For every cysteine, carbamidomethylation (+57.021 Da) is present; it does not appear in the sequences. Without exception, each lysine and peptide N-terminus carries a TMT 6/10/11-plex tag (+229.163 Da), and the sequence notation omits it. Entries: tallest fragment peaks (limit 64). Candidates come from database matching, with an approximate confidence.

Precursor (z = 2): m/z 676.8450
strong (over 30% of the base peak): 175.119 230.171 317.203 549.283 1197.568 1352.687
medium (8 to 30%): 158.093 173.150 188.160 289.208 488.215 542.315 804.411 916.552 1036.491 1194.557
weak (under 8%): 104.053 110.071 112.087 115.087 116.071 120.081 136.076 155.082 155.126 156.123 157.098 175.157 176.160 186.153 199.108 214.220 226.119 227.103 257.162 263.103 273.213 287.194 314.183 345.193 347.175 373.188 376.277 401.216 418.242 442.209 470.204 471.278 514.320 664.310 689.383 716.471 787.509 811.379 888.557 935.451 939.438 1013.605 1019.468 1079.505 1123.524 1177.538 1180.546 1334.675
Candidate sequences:
#1 SPGAFDMSGVR (prob. 99%)
Mods: only the fixed ones
Molecular formula: C55[13C]4H94N15[15N]O18S
Precursor mass error: -0.2 ppm
Species: Homo sapiens
Order taken from the database: S8-G9
Fragment matches: 104.053 is immonium M; 112.087 is immonium R-NH3; 120.081 is immonium F; 155.082 is internal-PG; 157.098 is internal-GV; 158.093 is y1-NH3; 175.119 is y1; 226.119 is internal-PGA; 230.171 is cleaved tag; 257.162 is y2-NH3; 263.103 is internal-FD; 289.208 is a1; 314.183 is y3-NH3; 317.203 is b1; 373.188 is internal-PGAF; 401.216 is y4-NH3; 418.242 is y4; 471.278 is b3; 488.215 is internal-PGAFD; 514.320 is a4; 542.315 is b4; 549.283 is y5; 664.310 is y6; 689.383 is b5; 804.411 is b6; 811.379 is y7; 935.451 is b7; 939.438 is y9; 1019.468 is y10-NH3; 1036.491 is y10; 1079.505 is b9; 1352.687 is prec

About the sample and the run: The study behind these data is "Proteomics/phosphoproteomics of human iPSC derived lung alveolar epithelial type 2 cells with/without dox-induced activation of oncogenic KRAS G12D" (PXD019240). Sampled organism(s): Homo sapiens. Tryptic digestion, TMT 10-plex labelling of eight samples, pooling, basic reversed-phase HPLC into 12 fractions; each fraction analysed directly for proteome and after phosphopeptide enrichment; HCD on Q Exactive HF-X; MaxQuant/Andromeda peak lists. Experimental condition: strain: iPSC line with NKX2-1 GFP and SFTPC tdTomato reporters; material: iPSC-derived alveolar epithelial type 2 cells; genotype: doxycycline-inducible KRAS G12D in AAVS1; extract: whole proteome; tmt mix: doxycycline vs vehicle. Proteolysis: trypsin. The experiment used Q Exactive HF-X as its mass spectrometer. Processing: isotope clusters collapsed and converted to charge 1; other peaks left as measured.